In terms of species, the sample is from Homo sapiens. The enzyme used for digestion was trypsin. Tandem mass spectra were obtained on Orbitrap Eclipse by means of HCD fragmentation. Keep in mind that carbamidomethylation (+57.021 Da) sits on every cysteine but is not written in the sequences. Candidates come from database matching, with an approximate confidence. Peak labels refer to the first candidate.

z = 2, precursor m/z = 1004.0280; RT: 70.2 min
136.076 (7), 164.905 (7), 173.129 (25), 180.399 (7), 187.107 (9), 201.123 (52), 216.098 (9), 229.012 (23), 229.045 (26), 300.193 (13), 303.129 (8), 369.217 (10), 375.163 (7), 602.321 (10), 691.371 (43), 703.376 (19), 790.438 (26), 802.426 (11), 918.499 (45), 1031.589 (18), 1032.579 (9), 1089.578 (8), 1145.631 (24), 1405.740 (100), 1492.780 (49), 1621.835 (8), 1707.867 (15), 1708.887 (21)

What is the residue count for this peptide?
19 residues.

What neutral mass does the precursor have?
It is 2006.041 Da, since (m/z − 1.00728) × 2 gives that value.

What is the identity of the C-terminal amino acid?
Arginine [R].

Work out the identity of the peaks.
- 691.371: y7+
- 790.438: y8+ +V
- 918.499: y9+ +Q
- 1031.589: y10+ +I
- 1145.631: y11+ +N
- 1405.740: y13+ +PY
- 703.376: y13++
- 1492.780: y14+ +S
- 1707.867: y16+ +SQ
- 201.123: b2+ +TV
- 300.193: b3+ +V
- 602.321: b6+ +SQS
- 1089.578: b10+
- 369.217: b4-H2O+
- 173.129: a2+
- 187.107: int(VS)
- 216.098: int(SQ)
- 303.129: int(SQS)
- 136.076: Imm-Y

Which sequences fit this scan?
{"TVVSQSPYNIQVSSGTLAR": "99%"}

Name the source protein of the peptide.
Ankyrin-3 (ANK3, Q12955), residues 1583 to 1601.

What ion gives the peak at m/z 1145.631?
m/z 1145.631 is y11+: the last 11 residues (NIQVSSGTLAR), charge 1+.

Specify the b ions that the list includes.
b2, b3, b6 and b10.

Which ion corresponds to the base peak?
Identity of m/z 1405.740: y13+ - the last 13 residues (PYNIQVSSGTLAR), charge 1+.